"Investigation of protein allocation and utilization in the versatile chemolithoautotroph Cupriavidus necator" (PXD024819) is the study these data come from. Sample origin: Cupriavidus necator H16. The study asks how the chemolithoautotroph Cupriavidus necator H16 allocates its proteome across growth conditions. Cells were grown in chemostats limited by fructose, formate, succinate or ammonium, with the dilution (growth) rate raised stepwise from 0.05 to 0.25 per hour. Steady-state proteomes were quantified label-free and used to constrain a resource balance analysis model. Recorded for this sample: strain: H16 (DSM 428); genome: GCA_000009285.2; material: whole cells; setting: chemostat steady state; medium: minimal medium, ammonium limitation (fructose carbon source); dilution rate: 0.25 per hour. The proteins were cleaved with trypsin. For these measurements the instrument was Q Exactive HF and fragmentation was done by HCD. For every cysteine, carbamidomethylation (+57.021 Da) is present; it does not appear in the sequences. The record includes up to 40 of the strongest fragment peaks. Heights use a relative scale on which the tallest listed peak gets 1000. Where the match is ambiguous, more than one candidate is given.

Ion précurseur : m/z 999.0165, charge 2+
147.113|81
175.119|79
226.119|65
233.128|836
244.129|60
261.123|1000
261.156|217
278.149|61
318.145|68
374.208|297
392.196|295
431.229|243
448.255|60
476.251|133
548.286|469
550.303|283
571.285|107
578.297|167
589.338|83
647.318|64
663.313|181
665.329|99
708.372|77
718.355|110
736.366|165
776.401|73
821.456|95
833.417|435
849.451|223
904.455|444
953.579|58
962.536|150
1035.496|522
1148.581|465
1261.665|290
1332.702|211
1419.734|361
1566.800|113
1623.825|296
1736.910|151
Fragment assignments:
147.113 → y1 +K
261.156 → y2 +N
392.196 → y3 +M
548.286 → y5 +GV
663.313 → y6 +D
776.401 → y7 +L
833.417 → y8 +G
904.455 → y9 +A
1035.496 → y10 +M
1148.581 → y11 +L
1261.665 → y12 +L
1332.702 → y13 +A
1419.734 → y14 +S
1566.800 → y15 +F
1623.825 → y16 +G
1736.910 → y17 +L
261.123 → b2 +PY
374.208 → b3 +L
431.229 → b4 +G
578.297 → b5 +F
665.329 → b6 +S
736.366 → b7 +A
849.451 → b8 +L
962.536 → b9 +L
244.129 → y2-17
647.318 → b6-18
718.355 → b7-18
233.128 → a2
550.303 → a5
708.372 → a7
821.456 → a8
Best match: PYLGFSALLMAGLDGVMNK
Certainty: 99%
Alternative assignments: none found
Mods: none
Chemical formula: C91H145N21O25S2
Intensity explained: 92%
Bond coverage: 16 of 18
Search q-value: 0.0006
Precursor neutral mass: 1996.018 Da
Residues whose order the peaks leave open: P1-Y2, G15-V16